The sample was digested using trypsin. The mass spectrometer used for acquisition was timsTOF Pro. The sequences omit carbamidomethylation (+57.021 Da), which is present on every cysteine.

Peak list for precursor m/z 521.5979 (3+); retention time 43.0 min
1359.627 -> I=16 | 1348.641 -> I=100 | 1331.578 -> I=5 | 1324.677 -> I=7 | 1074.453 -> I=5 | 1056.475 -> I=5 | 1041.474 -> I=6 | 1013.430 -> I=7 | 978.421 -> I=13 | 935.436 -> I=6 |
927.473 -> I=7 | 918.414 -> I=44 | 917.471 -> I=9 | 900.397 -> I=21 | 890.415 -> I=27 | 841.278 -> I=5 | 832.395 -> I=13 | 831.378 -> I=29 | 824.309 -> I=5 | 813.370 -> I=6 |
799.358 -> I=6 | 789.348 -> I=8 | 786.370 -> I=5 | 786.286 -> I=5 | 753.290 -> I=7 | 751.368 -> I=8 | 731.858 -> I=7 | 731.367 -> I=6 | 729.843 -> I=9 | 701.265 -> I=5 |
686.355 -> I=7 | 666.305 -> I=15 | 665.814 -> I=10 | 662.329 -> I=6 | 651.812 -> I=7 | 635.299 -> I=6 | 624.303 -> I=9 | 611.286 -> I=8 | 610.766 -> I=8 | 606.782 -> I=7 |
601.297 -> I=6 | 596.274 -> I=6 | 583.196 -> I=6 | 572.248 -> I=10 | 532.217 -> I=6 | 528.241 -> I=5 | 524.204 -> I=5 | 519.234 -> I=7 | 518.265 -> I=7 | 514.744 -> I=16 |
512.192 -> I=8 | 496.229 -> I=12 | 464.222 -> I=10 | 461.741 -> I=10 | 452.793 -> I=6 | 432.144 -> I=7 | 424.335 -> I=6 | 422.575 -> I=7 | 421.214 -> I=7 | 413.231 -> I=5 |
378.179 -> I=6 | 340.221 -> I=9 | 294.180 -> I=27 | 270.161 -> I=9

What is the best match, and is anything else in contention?
#1 TITIRDESESHFK, probability 99%

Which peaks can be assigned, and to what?
y2 at 294.180, y3-H2O at 413.231, b9-NH3 2+ at 514.744, y4 at 518.265, y10 2+ at 624.303, b11 2+ at 635.299, y11-H2O 2+ at 665.814, y11-NH3 2+ at 666.305, y12 2+ at 731.367, y8 at 978.421, y11 at 1348.641

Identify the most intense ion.
m/z 1348.641 is due to y11, that is, the last 11 residues (TIRDESESHFK), charge 1+.

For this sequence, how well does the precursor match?
Computed m/z 521.5985, giving -1.1 ppm error.